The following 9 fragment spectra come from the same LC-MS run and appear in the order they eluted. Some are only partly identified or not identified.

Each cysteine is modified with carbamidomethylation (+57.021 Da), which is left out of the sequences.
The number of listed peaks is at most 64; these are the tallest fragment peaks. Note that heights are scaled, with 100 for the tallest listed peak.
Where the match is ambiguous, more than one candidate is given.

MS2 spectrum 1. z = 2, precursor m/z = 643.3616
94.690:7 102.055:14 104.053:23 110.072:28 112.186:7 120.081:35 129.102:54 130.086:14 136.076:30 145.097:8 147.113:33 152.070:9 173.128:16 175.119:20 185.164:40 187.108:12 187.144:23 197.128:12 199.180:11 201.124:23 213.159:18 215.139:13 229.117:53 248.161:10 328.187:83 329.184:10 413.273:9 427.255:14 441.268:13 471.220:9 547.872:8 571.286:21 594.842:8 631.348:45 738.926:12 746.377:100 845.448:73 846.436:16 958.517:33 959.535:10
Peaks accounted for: 175.119 y1, 185.164 int VL-CO, 187.144 int IT-CO, 197.128 int IT-H2O, 201.124 a2, 213.159 int VL, 215.139 int IT, 229.117 b2, 328.187 b3, 413.273 a4, 427.255 int DVLV, 441.268 b4, 631.348 y6, 746.377 y7, 845.448 y8, 958.517 y9
ID: IDVLVN[Deamidated]NAGITR
Confidence in the match: firm
Calculated mass: 1284.7038 Da
From protein: 3-oxoacyl-[acyl-carrier-protein] reductase (fabG, E6MHX2)

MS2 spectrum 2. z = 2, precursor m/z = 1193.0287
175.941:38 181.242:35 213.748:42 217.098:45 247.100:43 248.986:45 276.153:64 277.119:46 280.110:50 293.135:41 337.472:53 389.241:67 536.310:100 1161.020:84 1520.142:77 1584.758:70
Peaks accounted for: 217.098 b2-H2O, 276.153 y2, 389.241 y3, 536.310 y4, 1584.758 y14
ID: FSECFETADQKEGM[Oxidation]TAFLEK at M+1
Confidence in the match: tentative

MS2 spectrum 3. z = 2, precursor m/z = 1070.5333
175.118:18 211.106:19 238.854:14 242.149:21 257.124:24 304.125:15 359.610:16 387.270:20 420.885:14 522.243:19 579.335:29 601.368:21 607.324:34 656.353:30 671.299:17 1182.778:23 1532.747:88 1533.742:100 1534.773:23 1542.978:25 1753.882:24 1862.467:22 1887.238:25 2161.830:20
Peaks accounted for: 175.118 y1, 242.149 b2, 387.270 y3, 601.368 y5, 607.324 b5, 1532.747 y13, 1533.742 y13 13C
ID: IQVEHPVTEMVCDVDLVR at M+1
Confidence in the match: good
Calculated mass: 2138.0500 Da
From protein: Biotin carboxylase (accC, E6MHW6)

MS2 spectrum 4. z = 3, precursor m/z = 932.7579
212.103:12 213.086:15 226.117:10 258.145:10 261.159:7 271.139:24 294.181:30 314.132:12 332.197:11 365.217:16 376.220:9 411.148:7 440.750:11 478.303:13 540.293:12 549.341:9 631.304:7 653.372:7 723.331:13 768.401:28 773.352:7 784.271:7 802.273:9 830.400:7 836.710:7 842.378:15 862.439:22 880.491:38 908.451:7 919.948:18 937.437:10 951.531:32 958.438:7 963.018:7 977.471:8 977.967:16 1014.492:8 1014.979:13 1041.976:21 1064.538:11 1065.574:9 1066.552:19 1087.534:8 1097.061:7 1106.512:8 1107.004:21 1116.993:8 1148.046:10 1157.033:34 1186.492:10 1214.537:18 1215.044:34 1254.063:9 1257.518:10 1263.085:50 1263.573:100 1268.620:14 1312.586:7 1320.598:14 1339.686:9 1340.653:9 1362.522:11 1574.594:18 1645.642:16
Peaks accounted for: 212.103 int NP, 213.086 int PD, 258.145 int VAS, 271.139 b3, 294.181 y2, 332.197 int LAF, 365.217 y3, 440.750 y8^2, 478.303 y4, 549.341 y5, 842.378 y23^3, 862.439 y16^2, 880.491 y8, 919.948 y17^2, 951.531 y9, 977.471 y18^2, 977.967 y18^2 13C, 1041.976 y19^2, 1066.552 y10, 1106.512 y20^2, 1148.046 y21-H2O^2, 1157.033 y21^2, 1214.537 y22^2, 1215.044 y22^2 13C, 1254.063 y23-H2O^2, 1263.085 y23^2, 1268.620 y12
ID: GVNPDTEEDDERVASDDAPFSALAFK at M+1
Confidence in the match: good
Could also be: GVN[Deamidated]PDTEEDDERVASDDAPFSALAFK - speculative
Deamidation and a 13C precursor both add about 1 Da.
Calculated mass: 2794.2570 Da
From protein: Elongation factor G (fusA, E6MHN5)

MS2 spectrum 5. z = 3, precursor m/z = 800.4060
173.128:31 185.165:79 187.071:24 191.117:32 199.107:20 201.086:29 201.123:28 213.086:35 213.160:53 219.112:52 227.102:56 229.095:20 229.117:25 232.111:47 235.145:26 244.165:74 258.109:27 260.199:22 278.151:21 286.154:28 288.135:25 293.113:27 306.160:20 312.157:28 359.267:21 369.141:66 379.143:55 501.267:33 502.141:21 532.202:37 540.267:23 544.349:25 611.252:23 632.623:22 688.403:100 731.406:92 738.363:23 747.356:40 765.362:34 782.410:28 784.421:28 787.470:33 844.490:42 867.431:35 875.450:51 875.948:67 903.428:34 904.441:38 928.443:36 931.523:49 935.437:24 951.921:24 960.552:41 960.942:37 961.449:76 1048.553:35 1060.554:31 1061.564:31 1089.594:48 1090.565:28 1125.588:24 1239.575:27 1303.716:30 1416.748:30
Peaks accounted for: 244.165 y5^2, 260.199 y2, 312.157 int PDV, 359.267 y3, 540.267 int PDVVE, 544.349 y6, 688.403 y8, 747.356 b7-H2O, 765.362 b7, 787.470 y9, 844.490 y10, 931.523 y11, 1060.554 y12, 1061.564 y12 13C, 1239.575 b11
ID: YMAQGTIYPDVVESGVGSGGAVIK at M+1
Confidence in the match: good
Calculated mass: 2397.1886 Da
From protein: GMP synthase [glutamine-hydrolyzing] (guaA, E6MDI1)

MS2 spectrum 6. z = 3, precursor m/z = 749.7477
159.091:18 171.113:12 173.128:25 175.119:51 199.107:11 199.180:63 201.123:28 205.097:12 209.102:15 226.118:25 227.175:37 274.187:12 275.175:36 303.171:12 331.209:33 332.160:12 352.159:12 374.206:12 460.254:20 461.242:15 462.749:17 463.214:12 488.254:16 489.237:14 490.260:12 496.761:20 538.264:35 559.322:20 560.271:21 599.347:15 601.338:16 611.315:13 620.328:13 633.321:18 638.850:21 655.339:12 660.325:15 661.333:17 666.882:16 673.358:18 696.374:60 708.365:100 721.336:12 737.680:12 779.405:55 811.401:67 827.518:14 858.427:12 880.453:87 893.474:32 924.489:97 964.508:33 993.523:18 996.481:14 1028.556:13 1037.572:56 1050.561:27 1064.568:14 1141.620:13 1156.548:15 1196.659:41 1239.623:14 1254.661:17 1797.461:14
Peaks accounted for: 175.119 y1, 226.118 int GPA, 488.254 b4, 538.264 y4, 601.338 b5, 708.365 y6, 779.405 y7, 827.518 b7, 880.453 y8, 993.523 y9, 1050.561 y10, 1196.659 b12
ID: MKDLIIIGSGPAGLTAGIYAER at M+1
Confidence in the match: good
Calculated mass: 2245.2140 Da
From protein: Thioredoxin reductase (trxB, E6MEP7)

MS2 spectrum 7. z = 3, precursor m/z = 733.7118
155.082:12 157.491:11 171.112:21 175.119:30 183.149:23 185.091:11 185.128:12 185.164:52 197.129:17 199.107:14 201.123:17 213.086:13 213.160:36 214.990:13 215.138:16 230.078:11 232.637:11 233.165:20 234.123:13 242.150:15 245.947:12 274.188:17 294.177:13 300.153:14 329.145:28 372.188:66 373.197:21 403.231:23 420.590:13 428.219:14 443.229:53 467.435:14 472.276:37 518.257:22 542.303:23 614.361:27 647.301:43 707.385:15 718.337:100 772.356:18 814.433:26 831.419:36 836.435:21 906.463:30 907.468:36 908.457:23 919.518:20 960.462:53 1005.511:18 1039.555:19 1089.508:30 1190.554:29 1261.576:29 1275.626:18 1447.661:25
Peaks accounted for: 175.119 y1, 185.164 a2, 213.160 b2, 274.188 y2, 329.145 int VDN, 403.231 y3, 518.257 y4, 647.301 y5, 718.337 y6, 831.419 y7, 919.518 b9-H2O, 960.462 y8, 1089.508 y9, 1190.554 y10
ID: VIVDNPISVATEEIAEDEVR at M+1
Confidence in the match: firm
Calculated mass: 2197.1114 Da
From protein: DNA-directed RNA polymerase subunit omega (rpoZ, E6MFJ1)

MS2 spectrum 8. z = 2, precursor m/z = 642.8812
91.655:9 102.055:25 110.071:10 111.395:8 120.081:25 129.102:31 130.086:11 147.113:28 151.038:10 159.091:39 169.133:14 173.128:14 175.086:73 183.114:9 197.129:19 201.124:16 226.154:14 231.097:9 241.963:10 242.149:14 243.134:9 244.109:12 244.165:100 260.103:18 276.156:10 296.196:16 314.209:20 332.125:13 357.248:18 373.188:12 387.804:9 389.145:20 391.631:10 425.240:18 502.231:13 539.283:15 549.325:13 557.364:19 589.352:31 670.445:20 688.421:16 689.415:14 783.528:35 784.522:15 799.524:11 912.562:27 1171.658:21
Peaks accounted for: 102.055 immonium E, 129.102 y1-H2O, 130.086 y1-NH3, 147.113 y1, 159.091 immonium W, 226.154 y2-H2O, 244.165 y2, 296.196 int LLS-H2O, 314.209 int LLS, 357.248 y3, 373.188 b3, 389.145 int GW[Oxidation]E, 502.231 b4, 549.325 y9-NH3^2, 557.364 y5, 670.445 y6, 783.528 y7, 912.562 y8, 1171.658 y10
ID: IGW[Oxidation]ELLSILPK
Confidence in the match: fair

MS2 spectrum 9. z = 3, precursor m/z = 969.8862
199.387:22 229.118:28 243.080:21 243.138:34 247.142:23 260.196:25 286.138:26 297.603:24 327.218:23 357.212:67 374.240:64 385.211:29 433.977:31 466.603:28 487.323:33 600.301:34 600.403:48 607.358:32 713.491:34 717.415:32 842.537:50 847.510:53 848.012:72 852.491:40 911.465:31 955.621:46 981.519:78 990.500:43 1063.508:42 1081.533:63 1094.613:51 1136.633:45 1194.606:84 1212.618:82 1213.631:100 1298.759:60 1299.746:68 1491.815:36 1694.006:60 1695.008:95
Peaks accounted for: 229.118 b2, 260.196 y2, 286.138 b3, 357.212 y3-NH3, 374.240 y3, 385.211 b4, 487.323 y4, 600.403 y5, 713.491 y6, 842.537 y7, 847.510 y15^2, 848.012 y15^2 13C, 911.465 b8, 955.621 y8, 1081.533 b10-H2O, 1194.606 b11-H2O, 1212.618 b11, 1213.631 b11 13C, 1298.759 y11, 1694.006 y15, 1695.008 y15 13C
ID: IDGVLHEFSTIPGIKEDVIEILLNLK at M+2
Confidence in the match: firm
Calculated mass: 2904.6212 Da
From protein: DNA-directed RNA polymerase subunit alpha (rpoA, E6MHJ7)

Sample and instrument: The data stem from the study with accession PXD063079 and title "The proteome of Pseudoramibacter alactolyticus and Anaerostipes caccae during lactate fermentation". Species in the dataset: Anaerostipes caccae and Pseudoramibacter alactolyticus. Sample conditions: material: cells; time: mid-exponential phase. Digestion enzyme: trypsin. Instrument and fragmentation method: Q Exactive, HCD.